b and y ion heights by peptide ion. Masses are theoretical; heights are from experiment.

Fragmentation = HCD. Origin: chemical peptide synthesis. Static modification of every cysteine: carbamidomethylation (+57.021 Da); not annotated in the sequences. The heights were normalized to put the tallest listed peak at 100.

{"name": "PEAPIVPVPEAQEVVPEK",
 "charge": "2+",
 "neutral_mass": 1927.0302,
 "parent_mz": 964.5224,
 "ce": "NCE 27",
 "mzs": [227.103,276.155,298.140,373.208,395.193,472.277,508.277,563.293,571.345,607.345,661.354,700.388,704.398,710.888,803.466,815.956,828.446,851.475,899.483,1028.526,1029.562,1100.599,1125.579,1224.647,1321.700,1357.700,1420.768,1456.768,1533.852,1555.837,1630.905,1701.942],
 "intensities": [15,1,46,34,5,6,27,4,2,76,3,1,2,4,9,14,1,8,2,1,1,1,20,2,100,1,9,1,2,6,8,1],
 "ion": ["b_2","y_2","b_3","y_3","b_4","y_4","b_5","y_10^2","y_5","b_6","y_12^2","y_6","b_7","y_13^2","b_8","y_15^2","y_7","y_16^2","y_8","y_9","b_10","b_11","y_10","y_11","y_12","b_13","y_13","b_14","y_14","b_15","y_15","y_16"]}

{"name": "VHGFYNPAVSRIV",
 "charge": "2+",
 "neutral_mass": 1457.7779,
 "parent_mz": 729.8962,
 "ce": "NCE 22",
 "mzs": [231.170,237.135,294.156,387.271,441.224,474.303,573.372,604.288,614.815,644.409,671.357,680.362,718.331,741.462,855.505,886.421,985.489,1018.568,1165.636,1222.658],
 "intensities": [1,100,15,3,20,16,3,13,12,3,39,69,24,33,19,2,10,21,10,89],
 "ion": ["y_2","b_2","b_3","y_3","b_4","y_4","y_5","b_5","b_11^2","y_6","b_12^2","y_12^2","b_6","y_7","y_8","b_8","b_9","y_9","y_10","y_11"]}

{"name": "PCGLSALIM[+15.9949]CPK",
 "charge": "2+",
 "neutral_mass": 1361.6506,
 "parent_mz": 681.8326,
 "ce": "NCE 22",
 "mzs": [147.113,244.166,258.091,315.112,404.196,428.196,515.228,551.232,586.265,633.306,664.316,699.349,777.400,812.433,848.437,935.469,959.469,1048.553,1105.574,1119.500,1265.605],
 "intensities": [3,13,68,22,17,68,18,31,17,39,48,27,44,17,40,100,6,16,95,6,19],
 "ion": ["y_1","y_2","b_2","b_3","y_3","b_4","b_5","y_4","b_6","y_11^2","y_5","b_7","y_6","b_8","y_7","y_8","b_9","y_9","y_10","b_10","y_11"]}

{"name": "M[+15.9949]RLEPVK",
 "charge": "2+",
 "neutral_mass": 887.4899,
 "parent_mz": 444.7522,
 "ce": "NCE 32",
 "mzs": [147.113,246.181,273.639,304.144,322.165,343.234,417.228,546.270,585.361,643.323,742.392],
 "intensities": [66,6,14,3,21,20,5,100,2,11,40],
 "ion": ["y_1","y_2","b_4^2","b_2","b_5^2","y_3","b_3","b_4","y_5","b_5","b_6"]}

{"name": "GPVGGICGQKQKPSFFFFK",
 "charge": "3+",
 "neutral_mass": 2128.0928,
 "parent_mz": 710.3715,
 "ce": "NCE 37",
 "mzs": [147.113,155.081,254.150,294.181,311.171,441.250,460.239,588.318,735.386,744.904,822.419,824.919,919.471,1047.566,1175.625,1303.720],
 "intensities": [60,72,23,68,13,48,6,23,16,6,11,10,100,28,17,10],
 "ion": ["y_1","b_2","b_3","y_2","b_4","y_3","y_7^2","y_4","y_5","y_12^2","y_6","y_13^2","y_7","y_8","y_9","y_10"]}

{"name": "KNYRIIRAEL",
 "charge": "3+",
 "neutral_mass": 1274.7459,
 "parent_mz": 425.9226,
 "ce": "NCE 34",
 "mzs": [132.102,136.074,261.145,281.658,332.182,338.200,435.780,472.793,488.283,508.312,517.311,562.310,572.833,574.333,601.367,714.451],
 "intensities": [6,1,1,1,1,1,1,1,4,1,15,1,1,100,4,3],
 "ion": ["y_1","imm(Y)","y_2","b_4^2","y_3","b_5^2","y_7^2","b_7^2","y_4","b_8^2","y_8^2","b_4","b_9^2","y_9^2","y_5","y_6"]}

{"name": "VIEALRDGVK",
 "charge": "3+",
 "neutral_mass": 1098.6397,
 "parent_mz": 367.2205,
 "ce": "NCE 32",
 "mzs": [147.113,213.160,246.181,287.669,303.203,344.211,379.730,418.230,444.251,500.793,574.331,687.415,758.452,854.473,887.495],
 "intensities": [100,14,7,1,32,3,24,10,48,18,15,31,79,12,54],
 "ion": ["y_1","b_2","y_2","y_5^2","y_3","y_6^2","y_7^2","y_4","y_8^2","y_9^2","y_5","y_6","y_7","b_8","y_8"]}

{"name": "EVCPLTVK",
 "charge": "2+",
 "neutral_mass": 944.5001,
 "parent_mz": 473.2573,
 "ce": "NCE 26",
 "mzs": [147.113,229.118,246.181,279.186,347.229,359.202,389.149,408.736,460.313,557.366,717.396,816.465],
 "intensities": [7,5,7,4,13,29,2,2,5,100,43,1],
 "ion": ["y_1","b_2","y_2","y_5^2","y_3","y_6^2","b_3","y_7^2","y_4","y_5","y_6","y_7"]}

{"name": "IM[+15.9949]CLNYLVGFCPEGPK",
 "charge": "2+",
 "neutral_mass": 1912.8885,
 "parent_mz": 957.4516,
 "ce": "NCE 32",
 "mzs": [147.113,244.166,261.127,301.187,421.157,430.230,527.282,534.241,648.284,687.313,811.348,834.381,891.403,924.432,990.471,1023.500,1103.555,1266.619,1380.662,1493.746,1653.776],
 "intensities": [1,5,29,26,36,3,71,6,5,30,11,14,100,3,61,1,44,25,28,8,12],
 "ion": ["y_1","y_2","b_2","y_3","b_3","y_4","y_5","b_4","b_5","y_6","b_6","y_7","y_8","b_7","y_9","b_8","y_10","y_11","y_12","y_13","y_14"]}